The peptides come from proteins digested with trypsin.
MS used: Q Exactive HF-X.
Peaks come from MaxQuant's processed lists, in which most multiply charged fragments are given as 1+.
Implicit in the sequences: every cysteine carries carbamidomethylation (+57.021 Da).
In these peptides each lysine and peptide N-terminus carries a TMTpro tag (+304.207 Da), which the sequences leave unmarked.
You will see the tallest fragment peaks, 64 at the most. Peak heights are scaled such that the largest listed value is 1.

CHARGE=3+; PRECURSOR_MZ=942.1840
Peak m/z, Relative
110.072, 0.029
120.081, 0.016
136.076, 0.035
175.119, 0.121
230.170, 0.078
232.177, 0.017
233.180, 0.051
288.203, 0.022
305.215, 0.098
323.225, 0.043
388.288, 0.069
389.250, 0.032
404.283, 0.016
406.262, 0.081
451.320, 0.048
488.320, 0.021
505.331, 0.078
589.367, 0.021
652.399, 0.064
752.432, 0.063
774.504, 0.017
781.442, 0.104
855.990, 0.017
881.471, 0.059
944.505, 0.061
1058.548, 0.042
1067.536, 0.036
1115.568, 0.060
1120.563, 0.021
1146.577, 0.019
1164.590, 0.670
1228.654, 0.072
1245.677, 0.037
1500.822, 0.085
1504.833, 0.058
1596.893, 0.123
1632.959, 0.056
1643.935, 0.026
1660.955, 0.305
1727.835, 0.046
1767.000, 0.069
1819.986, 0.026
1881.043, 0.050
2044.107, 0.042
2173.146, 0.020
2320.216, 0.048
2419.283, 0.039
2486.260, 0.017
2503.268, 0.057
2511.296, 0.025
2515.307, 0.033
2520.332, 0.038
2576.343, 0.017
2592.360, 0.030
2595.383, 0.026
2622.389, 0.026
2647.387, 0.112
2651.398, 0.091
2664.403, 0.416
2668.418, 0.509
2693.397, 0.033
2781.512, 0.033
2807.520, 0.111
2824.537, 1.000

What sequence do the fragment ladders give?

The precursor's neutral mass is 2823.530 Da, given m/z 942.1840 and charge 3+.

y series, C-terminal end first, starting from the mass of water plus a proton (19.018):
y1 175.119: +156.101 = R
y2 288.203: +113.084 = L/I
y3 389.250: +101.047 = T
y4 488.320: +99.070 = V
y5 589.367: +101.047 = T
y6 752.432: +163.065 = Y
y7 881.471: +129.039 = E
y? 1067.536: +186.065 = a mass that would fit W, or A + D, or E + G
y? 1164.590: +97.054 = P
y? 1596.893: +432.303 = K(+304.21)
y? 1767.000: +170.107 = a mass that would fit A + V, or G + L/I
y? 1881.043: +114.043 = N
y? 2044.107: +163.064 = Y
y? 2173.146: +129.039 = E
y? 2320.216: +147.070 = F
y? 2419.283: +99.067 = V
From the final y ion to the whole peptide (MH+): 405.25 = T with the terminal +304.21

b series, N-terminal residue first, counted from a proton (1.007):
b1 406.262: +405.255 = T with the terminal +304.21
b2 505.331: +99.069 = V
b3 652.399: +147.068 = F
b4 781.442: +129.043 = E
b5 944.505: +163.063 = Y
b6 1058.548: +114.043 = N
b7 1115.568: +57.020 = G
b8 1228.654: +113.086 = L/I
b9 1660.955: +432.301 = K(+304.21)

The steps fix TVFEYNGLKP(186.065 Da)EYTVTLR, where a mass stands for residues that they leave open. Mass does not tell L from I, so L stands for either.

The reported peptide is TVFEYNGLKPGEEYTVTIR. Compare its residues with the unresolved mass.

The gap of 186.065 is GE, calculated 186.064.
Total: 2823.530 Da calculated, 2823.530 Da from the precursor.

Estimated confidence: 99%
Matched peaks: 120.081 (imm(F)); 136.076 (imm(Y)); 175.119 (y1); 288.203 (y2); 305.215 (intact tag); 389.250 (y3); 406.262 (b1); 488.320 (y4); 505.331 (b2); 589.367 (y5); 652.399 (b3); 752.432 (y6); 781.442 (b4); 881.471 (y7); 944.505 (b5); 1058.548 (b6); 1067.536 (y9); 1115.568 (b7); 1146.577 (y10-H2O); 1164.590 (y10); 1228.654 (b8); 1596.893 (y11); 1632.959 (a9); 1643.935 (b9-NH3); 1660.955 (b9); 1767.000 (y13); 1881.043 (y14); 2044.107 (y15); 2173.146 (y16); 2320.216 (y17); 2419.283 (y18); 2520.332 (b17-NH3); 2824.537 (prec)